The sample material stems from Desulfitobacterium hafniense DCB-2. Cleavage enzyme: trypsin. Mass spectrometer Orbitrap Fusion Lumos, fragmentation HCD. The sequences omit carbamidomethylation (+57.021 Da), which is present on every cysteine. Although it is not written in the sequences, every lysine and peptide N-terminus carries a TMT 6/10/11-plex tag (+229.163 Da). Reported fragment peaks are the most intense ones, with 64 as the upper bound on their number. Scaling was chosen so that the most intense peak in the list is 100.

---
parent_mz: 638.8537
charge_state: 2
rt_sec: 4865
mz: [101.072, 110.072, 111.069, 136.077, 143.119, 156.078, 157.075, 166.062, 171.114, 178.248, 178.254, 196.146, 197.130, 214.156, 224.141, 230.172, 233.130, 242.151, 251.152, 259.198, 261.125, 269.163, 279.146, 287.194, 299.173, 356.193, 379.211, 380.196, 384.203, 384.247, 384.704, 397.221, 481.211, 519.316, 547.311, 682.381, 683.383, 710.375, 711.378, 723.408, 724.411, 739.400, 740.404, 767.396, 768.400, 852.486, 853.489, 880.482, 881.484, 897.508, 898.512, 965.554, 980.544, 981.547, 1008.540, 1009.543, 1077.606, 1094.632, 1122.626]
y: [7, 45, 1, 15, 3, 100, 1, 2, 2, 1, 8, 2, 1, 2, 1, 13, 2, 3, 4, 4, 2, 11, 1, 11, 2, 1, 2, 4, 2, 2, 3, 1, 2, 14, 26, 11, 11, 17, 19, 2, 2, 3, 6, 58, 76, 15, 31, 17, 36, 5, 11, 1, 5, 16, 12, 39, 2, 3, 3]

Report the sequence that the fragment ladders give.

The 2+ precursor ion, m/z 638.8537, has neutral mass 1275.693 Da.

The y-ion series, read from the C-terminus, with a start of 19.018 (water plus a proton):
y1 156.078: +137.060 = H
y2 269.163: +113.085 = L/I
y3 397.221: +128.058 = Q
Subtract the last y ion from the whole peptide (MH+): 879.48 = a stretch that the mass alone does not identify

Here is the b series, read from the N-terminus and starting from a proton (1.007):
b1 287.194: +286.187 = G with the terminal +229.16
b2 384.247: +97.053 = P
b3 547.311: +163.064 = Y
b4 710.375: +163.064 = Y
b5 767.396: +57.021 = G
b6 880.482: +113.086 = L/I
b7 1008.540: +128.058 = Q
Last b ion to MH+ minus water: 250.15 = perhaps H + L/I (order unknown)

The assignment is GPYYGIQIH, and calculation gives its mass as 1275.681 Da. The steps do not tell L from I, so the letters chosen there are not shown by the ladders.

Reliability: 99%
Peak assignments:
101.072 imm. Q
110.072 imm. H
136.077 imm. Y
143.119 internal GI-CO
156.078 y1
171.114 internal GI
214.156 internal IQ-CO
230.172 tag ion
233.130 internal PY-CO
242.151 internal IQ
251.152 y2-H2O
259.198 a1
261.125 internal PY
269.163 y2
287.194 b1
299.173 internal GIQ
379.211 y3-H2O
380.196 y3-NH3
384.247 b2
397.221 y3
481.211 internal PYYG
519.316 a3
547.311 b3
682.381 a4
710.375 b4
739.400 a5
767.396 b5
852.486 a6
880.482 b6
980.544 a7
1008.540 b7